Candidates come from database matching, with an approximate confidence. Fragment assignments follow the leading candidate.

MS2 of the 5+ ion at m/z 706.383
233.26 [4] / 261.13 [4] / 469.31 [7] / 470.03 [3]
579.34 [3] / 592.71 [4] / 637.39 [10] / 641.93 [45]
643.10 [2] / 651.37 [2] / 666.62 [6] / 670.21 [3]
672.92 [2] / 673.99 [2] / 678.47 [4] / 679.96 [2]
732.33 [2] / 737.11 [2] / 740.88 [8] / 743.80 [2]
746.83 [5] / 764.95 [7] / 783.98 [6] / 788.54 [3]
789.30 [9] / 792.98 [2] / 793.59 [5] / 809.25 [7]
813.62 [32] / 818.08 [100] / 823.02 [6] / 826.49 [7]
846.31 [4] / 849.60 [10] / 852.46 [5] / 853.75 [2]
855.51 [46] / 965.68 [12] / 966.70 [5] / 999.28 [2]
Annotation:
579.34 → y5+
793.59 → y7+
789.30 → y19+++
855.51 → y21+++
261.13 → b2+
852.46 → b7+
965.68 → b8+
637.39 → b11-H2O++
233.26 → a2+
740.88 → y18-NH3+++ or y18-H2O+++
849.60 → y21-NH3+++ or y21-H2O+++
966.70 → b8+ M+1
Match: FIVLLHEIPTQQLNVC(+57.02)HMYLVWTLGHPIR
Conf.: 0.90
Molecular formula: C165H255N43O39S2 | Intensity explained: 31% | Cleavages seen: 6 of 28 | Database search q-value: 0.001 | Precursor neutral mass: 3526.879 Da | Order taken from the database: F1-I2, V3-E7, P9-T10, Q11-W22, T23-L24, G25-R29

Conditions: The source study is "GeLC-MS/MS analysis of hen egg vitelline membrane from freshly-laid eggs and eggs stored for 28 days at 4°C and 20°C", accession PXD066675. Sample origin: Gallus gallus. Conditions of this sample: strain: Lohmann Tradition laying hens; material: egg vitelline membrane; time: 0 days (freshly laid); treatment: none (freshly laid). The proteins underwent trypsin digestion. Mass spectrometer used: LTQ Orbitrap Velos. Fragment masses are of low resolution, good to about 0.5 m/z.